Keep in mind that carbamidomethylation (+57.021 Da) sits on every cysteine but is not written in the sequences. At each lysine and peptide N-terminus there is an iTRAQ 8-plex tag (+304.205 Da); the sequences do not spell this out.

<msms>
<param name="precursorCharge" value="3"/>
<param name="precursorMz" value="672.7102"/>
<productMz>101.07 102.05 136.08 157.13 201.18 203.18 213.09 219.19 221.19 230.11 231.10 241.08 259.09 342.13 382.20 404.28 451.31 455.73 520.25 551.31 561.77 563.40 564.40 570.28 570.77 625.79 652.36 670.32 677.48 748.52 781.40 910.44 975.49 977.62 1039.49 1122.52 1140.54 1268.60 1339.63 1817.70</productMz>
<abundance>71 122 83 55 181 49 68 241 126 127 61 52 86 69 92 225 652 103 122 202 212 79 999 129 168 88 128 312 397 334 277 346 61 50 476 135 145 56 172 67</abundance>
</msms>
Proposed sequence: VM[+15.9949]TEEETQAILK 99%
PTMs: oxidation on M2
Precursor error: +0.9 ppm
Explained intensity: 70%
Neutral mass: 2015.109 Da
Fragment assignments: 101.07 Imm-Q | 102.05 Imm-E | 213.09 int. TE-H2O | 230.11 int. TQ | 231.10 int. TE | 241.08 int. EE-H2O | 259.09 int. EE | 404.28 b(1) | 451.31 y(1) | 551.31 b(2) | 564.40 y(2) | 652.36 b(3) | 677.48 y(3) | 748.52 y(4) | 781.40 b(4) | 910.44 b(5) | 975.49 b(6)-CH4SO | 977.62 y(6) | 1039.49 b(6) | 1122.52 b(7)-H2O | 1140.54 b(7) | 1339.63 b(9)

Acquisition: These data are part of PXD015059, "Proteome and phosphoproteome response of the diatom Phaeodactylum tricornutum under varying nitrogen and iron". The sample originates from Phaeodactylum tricornutum. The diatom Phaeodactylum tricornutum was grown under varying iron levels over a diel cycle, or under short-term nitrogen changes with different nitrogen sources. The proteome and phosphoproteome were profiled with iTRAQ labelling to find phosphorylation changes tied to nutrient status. Sample conditions: material: cells; fraction: fraction 4. Spectra from LTQ Orbitrap Velos.